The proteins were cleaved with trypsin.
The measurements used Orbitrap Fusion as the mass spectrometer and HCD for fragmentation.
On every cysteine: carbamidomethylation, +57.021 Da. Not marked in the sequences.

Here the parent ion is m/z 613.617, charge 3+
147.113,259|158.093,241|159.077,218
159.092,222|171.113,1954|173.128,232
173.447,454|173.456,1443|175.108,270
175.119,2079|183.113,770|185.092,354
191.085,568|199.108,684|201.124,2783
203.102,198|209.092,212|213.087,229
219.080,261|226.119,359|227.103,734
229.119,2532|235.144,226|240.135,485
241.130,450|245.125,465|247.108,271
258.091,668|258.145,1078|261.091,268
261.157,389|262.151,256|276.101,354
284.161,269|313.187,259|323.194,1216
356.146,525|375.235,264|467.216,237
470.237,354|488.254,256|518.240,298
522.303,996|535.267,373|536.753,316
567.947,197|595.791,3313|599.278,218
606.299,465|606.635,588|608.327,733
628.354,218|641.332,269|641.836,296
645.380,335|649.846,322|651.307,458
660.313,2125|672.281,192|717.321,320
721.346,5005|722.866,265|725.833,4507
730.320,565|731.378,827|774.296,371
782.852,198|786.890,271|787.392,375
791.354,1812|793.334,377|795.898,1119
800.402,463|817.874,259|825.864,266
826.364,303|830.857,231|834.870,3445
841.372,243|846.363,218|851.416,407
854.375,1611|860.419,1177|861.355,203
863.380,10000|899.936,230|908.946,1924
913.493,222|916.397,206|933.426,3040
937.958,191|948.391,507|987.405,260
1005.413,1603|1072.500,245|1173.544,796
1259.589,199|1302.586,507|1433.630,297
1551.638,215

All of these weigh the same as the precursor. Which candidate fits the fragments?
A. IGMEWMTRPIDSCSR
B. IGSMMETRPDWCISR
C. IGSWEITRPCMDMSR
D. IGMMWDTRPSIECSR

B - IGSMMETRPDWCISR.

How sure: confident
Explained peaks:
y1-NH3	158.09
Imm-W	159.09
b2	171.11
internal IS-CO	173.13
y1	175.12
internal IS-H2O	183.11
internal PD-CO	185.09
internal SM-CO	191.09
internal IS	201.12
internal PD	213.09
internal SM	219.08
b3-H2O	240.14
y2-NH3	245.13
internal GSM-H2O	258.09
b3	258.15
internal ME	261.09
y2	262.15
internal GSM	276.10
y3	375.24
y7 2+	467.22
internal TRPD	470.24
y4-NH3	518.24
y4	535.27
y8-NH3 2+	536.75
y9 2+	595.79
y10-H2O 2+	651.31
y10 2+	660.31
internal PDWCI	672.28
y11-NH3 2+	717.32
y5	721.35
y11 2+	725.83
y12 2+	791.35
y13-H2O 2+	825.86
y13-NH3 2+	826.36
y13 2+	834.87
y14-H2O 2+	854.38
y14 2+	863.38
y7-NH3	916.40
y7	933.43
y8-NH3	1072.50
y9-NH3	1173.54
y10-NH3	1302.59
y11-NH3	1433.63